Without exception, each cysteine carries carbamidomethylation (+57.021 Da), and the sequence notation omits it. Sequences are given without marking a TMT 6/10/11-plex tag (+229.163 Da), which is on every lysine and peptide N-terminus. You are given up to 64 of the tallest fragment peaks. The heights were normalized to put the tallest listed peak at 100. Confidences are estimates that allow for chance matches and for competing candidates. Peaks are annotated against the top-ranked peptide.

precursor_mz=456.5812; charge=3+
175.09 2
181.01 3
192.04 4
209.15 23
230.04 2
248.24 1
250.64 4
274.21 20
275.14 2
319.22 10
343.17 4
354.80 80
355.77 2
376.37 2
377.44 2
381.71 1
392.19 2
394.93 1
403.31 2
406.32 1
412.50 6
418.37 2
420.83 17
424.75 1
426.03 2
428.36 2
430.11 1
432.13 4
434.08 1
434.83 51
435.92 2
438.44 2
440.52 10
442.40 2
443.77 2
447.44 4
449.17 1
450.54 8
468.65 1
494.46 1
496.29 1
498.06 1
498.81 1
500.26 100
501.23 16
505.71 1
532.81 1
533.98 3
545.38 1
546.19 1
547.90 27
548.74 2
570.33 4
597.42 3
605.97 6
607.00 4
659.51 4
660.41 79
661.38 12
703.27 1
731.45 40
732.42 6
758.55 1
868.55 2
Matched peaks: y2 (274.21); y4 (500.26); y4^2 (250.64); y5^2 (319.22); y6^2 (354.80); y7^2 (412.50); b2 (432.13); b4 (660.41); b5 (731.45); b6 (868.55); b6^2 (434.83); b8^2 (547.90); b9^2 (597.42); y4 iso1 (501.23); b4 iso1 (661.38); b5 iso1 (732.42)
Call: AMLDAHPEVR - almost certain, 99%
Modified residues: only the fixed ones
Formula: C56[13C]4H99N16[15N]O17S
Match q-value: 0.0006
From protein: Protein-tyrosine sulfotransferase 2 (TPST2, O60704)
Position in protein: 86-95
Neutral mass: 1366.722 Da
Residues whose order the peaks leave open: A1-M2, P7-E8

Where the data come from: The biological material was derived from Homo sapiens. Experimental condition: fraction: 18. Proteolysis: trypsin. Acquisition: CID on Orbitrap Fusion Lumos. Low-resolution MS/MS; allow 0.5 m/z on fragment masses.